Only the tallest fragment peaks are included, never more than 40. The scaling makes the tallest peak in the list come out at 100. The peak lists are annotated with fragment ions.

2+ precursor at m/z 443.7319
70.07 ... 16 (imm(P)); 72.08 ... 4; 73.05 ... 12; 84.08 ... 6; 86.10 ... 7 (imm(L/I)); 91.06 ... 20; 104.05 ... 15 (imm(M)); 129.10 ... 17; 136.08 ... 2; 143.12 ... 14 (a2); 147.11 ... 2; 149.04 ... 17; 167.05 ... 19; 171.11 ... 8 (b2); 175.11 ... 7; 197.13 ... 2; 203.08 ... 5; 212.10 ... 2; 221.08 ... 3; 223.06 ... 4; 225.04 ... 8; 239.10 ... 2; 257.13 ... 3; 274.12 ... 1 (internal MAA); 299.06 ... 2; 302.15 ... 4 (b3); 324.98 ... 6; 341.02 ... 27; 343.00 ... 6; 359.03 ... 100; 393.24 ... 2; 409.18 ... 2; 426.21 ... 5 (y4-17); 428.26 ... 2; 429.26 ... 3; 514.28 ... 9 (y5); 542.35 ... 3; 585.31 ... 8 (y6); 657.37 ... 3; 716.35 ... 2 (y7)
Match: GLMAAPNGR [highly likely, 90%]
Matched intensity: 24%
Organism: Streptococcus pneumoniae
Order taken from the database: G1-L2, A5-R9

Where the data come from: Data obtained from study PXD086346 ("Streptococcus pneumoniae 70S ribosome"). Source organism: Streptococcus pneumoniae TIGR4. Conditions of this sample: strain: TIGR4; material: purified 70S ribosome; extract: in-gel trypsin digest, three gel slices. Digestion was done with trypsin. Acquired on Q Exactive HF.